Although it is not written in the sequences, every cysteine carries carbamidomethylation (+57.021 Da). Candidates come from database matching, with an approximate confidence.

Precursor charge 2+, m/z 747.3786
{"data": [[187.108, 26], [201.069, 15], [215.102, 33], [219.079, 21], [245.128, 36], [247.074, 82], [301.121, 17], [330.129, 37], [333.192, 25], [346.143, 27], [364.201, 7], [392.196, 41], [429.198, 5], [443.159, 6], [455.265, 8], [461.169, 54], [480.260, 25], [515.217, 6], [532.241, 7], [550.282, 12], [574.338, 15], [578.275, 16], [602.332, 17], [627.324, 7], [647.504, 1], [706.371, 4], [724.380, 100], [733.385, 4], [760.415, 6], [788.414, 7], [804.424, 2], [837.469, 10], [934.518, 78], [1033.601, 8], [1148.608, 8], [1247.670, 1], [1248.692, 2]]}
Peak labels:
  187.108 internal-DV-CO
  215.102 internal-DV
  219.079 a2
  245.128 internal-PF
  247.074 b2
  330.129 internal-DVD
  333.192 y2
  346.143 b3
  392.196 internal-PFF
  429.198 internal-DVDV
  443.159 b4-H2O
  455.265 internal-PLPF
  461.169 b4
  480.260 y3
  578.275 internal-PFFW
  602.332 internal-PLPFF
  627.324 y4
  724.380 y5
  788.414 internal-PLPFFW
  837.469 y6
  934.518 y7
  1148.608 y9
  1247.670 y10
Call: MDVDVPLPFFWK [very strong, 99%]
Precursor error: +0.1 ppm | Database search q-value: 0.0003 | Protein match: Apolipoprotein B-100 (apoba, A0A1S3SQ44) | Protein's organism: Salmo salar | Precursor neutral mass: 1492.743 Da | Order not fixed by the main ion series: M1-D2, W11-K12

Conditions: Source organism: Salmo salar. Plasma diluted to 40 µg protein, in-solution trypsin digestion, ZipTip C18 cleanup; nanoLC on 50 cm Acclaim PepMap C18 coupled to Q Exactive, DDA top-10 HCD, label-free MS1 quantification with MaxQuant. Sample details: material: blood plasma. The protease used was trypsin. Which instrument? Q Exactive.